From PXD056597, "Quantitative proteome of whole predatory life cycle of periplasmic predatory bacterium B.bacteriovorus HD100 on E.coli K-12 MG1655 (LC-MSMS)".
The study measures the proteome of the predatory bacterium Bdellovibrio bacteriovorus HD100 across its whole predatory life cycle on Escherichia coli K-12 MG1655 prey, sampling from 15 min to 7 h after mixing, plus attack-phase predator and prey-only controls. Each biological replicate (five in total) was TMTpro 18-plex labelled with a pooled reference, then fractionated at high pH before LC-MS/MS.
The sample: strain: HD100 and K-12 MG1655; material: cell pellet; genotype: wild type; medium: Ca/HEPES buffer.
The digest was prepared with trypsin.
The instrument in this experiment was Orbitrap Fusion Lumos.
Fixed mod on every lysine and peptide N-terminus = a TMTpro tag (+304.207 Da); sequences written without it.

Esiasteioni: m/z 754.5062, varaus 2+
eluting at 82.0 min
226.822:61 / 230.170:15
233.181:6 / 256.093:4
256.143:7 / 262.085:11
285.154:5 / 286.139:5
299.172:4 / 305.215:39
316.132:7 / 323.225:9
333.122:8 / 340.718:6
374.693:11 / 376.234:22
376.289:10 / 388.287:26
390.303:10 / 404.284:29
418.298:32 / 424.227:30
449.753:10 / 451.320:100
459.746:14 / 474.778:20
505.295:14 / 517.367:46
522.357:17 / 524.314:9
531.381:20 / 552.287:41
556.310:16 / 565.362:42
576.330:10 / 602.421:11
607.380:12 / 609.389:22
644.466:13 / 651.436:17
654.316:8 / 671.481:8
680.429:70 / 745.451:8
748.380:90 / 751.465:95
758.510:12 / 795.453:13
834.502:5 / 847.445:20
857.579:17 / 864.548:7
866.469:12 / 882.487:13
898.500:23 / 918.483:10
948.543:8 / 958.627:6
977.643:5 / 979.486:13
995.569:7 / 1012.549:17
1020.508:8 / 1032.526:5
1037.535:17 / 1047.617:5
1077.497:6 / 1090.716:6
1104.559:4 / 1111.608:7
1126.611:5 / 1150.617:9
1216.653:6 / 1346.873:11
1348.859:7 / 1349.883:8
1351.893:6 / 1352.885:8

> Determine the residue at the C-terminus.
That is lysine (K).

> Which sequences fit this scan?
#1 ILLNVTVK, probability 99%

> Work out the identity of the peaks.
mz,ion
305.215,cleaved tag
390.303,a1
418.298,b1
451.320,y1
531.381,b2
644.466,b3
651.436,y3
758.510,b4
857.579,b5
864.548,y5
958.627,b6
1090.716,y7

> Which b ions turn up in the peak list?
b1, b2, b3, b4, b5 and b6.